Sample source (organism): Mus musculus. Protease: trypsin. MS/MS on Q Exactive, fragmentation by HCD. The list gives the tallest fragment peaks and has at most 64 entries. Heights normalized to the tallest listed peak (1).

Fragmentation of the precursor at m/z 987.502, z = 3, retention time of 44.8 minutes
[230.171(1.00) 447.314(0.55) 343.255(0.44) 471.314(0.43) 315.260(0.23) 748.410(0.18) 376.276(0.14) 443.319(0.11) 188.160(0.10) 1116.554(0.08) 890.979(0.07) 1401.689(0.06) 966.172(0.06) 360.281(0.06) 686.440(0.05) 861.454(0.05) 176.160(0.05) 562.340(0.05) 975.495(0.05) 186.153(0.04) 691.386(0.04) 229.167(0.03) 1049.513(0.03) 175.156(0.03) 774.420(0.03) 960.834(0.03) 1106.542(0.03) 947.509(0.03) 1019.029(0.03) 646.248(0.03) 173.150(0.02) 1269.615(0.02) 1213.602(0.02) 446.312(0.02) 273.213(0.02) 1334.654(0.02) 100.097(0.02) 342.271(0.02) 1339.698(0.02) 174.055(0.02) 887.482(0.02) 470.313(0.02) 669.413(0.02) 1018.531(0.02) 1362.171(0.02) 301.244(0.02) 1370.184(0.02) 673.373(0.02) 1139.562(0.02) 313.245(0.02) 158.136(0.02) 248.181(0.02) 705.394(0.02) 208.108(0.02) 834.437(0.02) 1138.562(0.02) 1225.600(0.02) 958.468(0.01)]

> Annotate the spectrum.
376.276 = y1 +K[TMT6plex] | 447.314 = y2 +A | 562.340 = y3 +D | 691.386 = y4 +E | 343.255 = b1 +[TMT6plex]-L | 471.314 = b2 +Q | 669.413 = b4 +PT | 887.482 = b5 +W[Dioxidation] | 1116.554 = b7 +ND | 1401.689 = b10 +LGD | 1018.531 = b13++ +K[TMT6plex]YN | 673.373 = y4-H2O | 774.420 = y5-CH4SO | 861.454 = y6-CH4SO | 975.495 = y7-CH4SO | 1138.562 = y8-CH4SO | 315.260 = a1 | 443.319 = a2 | 966.172 = precursor-CH4SO+++ | 646.248 = PTW[Dioxidation]ND internal | 230.171 = whole tag | 1019.029 = b13++ M+1 | 1139.562 = y8-CH4SO M+1

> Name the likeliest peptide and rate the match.
[TMT6plex]-LQPTW[Dioxidation]NDLGDK[TMT6plex]YNSM[Oxidation]EDAK[TMT6plex]
Confidence: strong

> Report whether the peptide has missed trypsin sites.
1, C-terminal to K11.

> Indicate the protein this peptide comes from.
Thioredoxin domain-containing protein 5 (Txndc5, Q91W90), residues 81 to 99.